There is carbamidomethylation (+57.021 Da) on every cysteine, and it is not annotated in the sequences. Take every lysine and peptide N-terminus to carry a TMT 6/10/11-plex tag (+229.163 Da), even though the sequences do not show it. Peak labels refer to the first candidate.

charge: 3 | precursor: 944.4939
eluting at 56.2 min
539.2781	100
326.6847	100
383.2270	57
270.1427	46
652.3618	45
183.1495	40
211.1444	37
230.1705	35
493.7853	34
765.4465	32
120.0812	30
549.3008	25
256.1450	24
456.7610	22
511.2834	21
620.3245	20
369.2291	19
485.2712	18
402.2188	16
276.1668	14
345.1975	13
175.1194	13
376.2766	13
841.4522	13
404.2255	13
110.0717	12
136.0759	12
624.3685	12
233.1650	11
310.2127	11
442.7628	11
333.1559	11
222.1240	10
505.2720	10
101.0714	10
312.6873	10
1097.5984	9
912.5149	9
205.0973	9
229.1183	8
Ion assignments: 175.1194 [y1 +R] | 276.1668 [y2 +T] | 404.2255 [y3 +Q] | 505.2720 [y4 +T] | 345.1975 [b1 +D] | 402.2188 [b2 +G] | 539.2781 [b3 +H] | 270.1427 [b3^2] | 652.3618 [b4 +L] | 326.6847 [b4^2] | 765.4465 [b5 +L] | 383.2270 [b5^2] | 912.5149 [b6 +F] | 456.7610 [b6^2] | 485.2712 [b7^2 +G] | 1097.5984 [b8 +Q] | 549.3008 [b8^2] | 511.2834 [a3] | 624.3685 [a4] | 183.1495 [int(PL-CO)] | 205.0973 [int(FG)] | 211.1444 [int(PL)] | 229.1183 [int(VE)] | 310.2127 [int(VPL)] | 333.1559 [int(FGQ)] | 101.0714 [immonium Q] | 110.0717 [immonium H] | 120.0812 [immonium F] | 230.1705 [intact tag]
First choice: DGHLLFGQVPLVEIDGM(ox)M(ox)LTQTR
Reliability: confident, 99%
Modified residues: oxidation on M17 and oxidation on M18
Theoretical neutral mass: 2830.4560 Da
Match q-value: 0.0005

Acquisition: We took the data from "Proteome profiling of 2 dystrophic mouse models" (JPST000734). Sample: Mus musculus. Sample details: strain: C57BL/6 background; material: tibialis anterior muscle; health: mixed: healthy and Duchenne muscular dystrophy models; time: 80 weeks of age; multiplexed genotypes: wild type, mdx, mdx52 (3 mice each); fraction: IEF fraction 48. The digesting enzyme was trypsin. How were the spectra acquired? On Q Exactive, using HCD.